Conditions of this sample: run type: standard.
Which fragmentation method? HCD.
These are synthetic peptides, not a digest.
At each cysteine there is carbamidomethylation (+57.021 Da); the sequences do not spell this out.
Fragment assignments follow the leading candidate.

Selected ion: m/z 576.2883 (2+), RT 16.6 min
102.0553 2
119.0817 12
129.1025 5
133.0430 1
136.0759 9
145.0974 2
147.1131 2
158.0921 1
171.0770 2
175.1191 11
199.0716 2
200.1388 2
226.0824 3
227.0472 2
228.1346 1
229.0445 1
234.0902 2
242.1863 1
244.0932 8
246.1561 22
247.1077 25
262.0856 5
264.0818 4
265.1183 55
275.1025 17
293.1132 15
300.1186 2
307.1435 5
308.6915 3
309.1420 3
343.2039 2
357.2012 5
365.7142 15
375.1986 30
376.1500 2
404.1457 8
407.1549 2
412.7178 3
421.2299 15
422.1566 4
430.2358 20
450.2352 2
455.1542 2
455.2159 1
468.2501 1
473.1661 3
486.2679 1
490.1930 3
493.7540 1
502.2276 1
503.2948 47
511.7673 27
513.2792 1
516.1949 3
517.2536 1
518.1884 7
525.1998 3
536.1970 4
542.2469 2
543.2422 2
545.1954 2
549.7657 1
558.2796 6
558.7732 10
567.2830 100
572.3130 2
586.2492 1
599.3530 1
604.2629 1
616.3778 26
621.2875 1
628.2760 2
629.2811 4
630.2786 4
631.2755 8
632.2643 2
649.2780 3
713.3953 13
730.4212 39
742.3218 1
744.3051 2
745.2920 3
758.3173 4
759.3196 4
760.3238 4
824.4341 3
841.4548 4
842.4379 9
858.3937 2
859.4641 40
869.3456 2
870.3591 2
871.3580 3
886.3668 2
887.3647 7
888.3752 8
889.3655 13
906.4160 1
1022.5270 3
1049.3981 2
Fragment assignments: 175.1191 [y1], 246.1561 [y2], 375.1986 [y3], 503.2948 [y4], 616.3778 [y5], 308.6915 [y5²⁺], 730.4212 [y6], 365.7142 [y6²⁺], 859.4641 [y7], 430.2358 [y7²⁺], 1022.5270 [y8], 511.7673 [y8²⁺], 293.1132 [b2], 422.1566 [b3], 536.1970 [b4], 649.2780 [b5], 906.4160 [b7], 158.0921 [y1-NH3], 486.2679 [y4-NH3], 599.3530 [y5-NH3], 713.3953 [y6-NH3], 357.2012 [y6-NH3²⁺], 841.4548 [y7-H2O], 842.4379 [y7-NH3], 421.2299 [y7-H2O²⁺], 275.1025 [b2-H2O], 404.1457 [b3-H2O], 518.1884 [b4-H2O], 631.2755 [b5-H2O], 102.0553 [a1], 265.1183 [a2], 621.2875 [a5], 567.2830 [p-H2O²⁺], 200.1388 [int NL-CO], 226.0824 [int EN-H2O], 228.1346 [int NL], 242.1863 [int LK], 244.0932 [int EN], 407.1549 [int YEN], 136.0759 [Imm-Y]
Candidate: EYENLKEAR
Confidence in the match: 99%
Could also be: none
PTMs: none | Chemical formula: C49H78N14O18 | Monoisotopic mass: 1150.5619 Da | Mass error: +0.2 ppm | Intensity explained: 74% | Backbone bonds with an ion: 8 of 8 | Neutral mass: 1150.562 Da | Order taken from the database: none